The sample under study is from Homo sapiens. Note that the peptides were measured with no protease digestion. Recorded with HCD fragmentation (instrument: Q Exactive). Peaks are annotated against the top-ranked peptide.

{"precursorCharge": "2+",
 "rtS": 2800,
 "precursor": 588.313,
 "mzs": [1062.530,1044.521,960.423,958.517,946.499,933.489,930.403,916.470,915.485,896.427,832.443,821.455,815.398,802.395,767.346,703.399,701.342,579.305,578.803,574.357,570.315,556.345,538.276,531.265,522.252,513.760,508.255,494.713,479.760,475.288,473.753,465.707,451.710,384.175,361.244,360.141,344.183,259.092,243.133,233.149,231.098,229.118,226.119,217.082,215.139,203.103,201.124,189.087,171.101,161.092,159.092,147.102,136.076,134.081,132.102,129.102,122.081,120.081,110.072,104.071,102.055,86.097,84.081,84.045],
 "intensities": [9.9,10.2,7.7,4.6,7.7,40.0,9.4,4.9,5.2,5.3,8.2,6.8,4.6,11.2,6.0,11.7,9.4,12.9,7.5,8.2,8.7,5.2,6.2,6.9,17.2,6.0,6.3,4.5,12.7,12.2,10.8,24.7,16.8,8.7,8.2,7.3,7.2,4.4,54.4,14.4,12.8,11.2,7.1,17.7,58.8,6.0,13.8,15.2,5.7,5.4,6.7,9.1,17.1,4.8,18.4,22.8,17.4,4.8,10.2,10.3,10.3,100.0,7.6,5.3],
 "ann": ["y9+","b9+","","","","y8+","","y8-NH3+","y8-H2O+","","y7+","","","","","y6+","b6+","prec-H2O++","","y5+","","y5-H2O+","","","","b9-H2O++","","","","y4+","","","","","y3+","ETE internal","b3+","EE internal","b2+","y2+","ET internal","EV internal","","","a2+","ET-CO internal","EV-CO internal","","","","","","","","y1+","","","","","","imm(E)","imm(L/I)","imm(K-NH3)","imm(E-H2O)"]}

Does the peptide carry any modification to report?
Nope.

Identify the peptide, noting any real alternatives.
IETEEVNKTL
Match probability: 0.99
Next best: none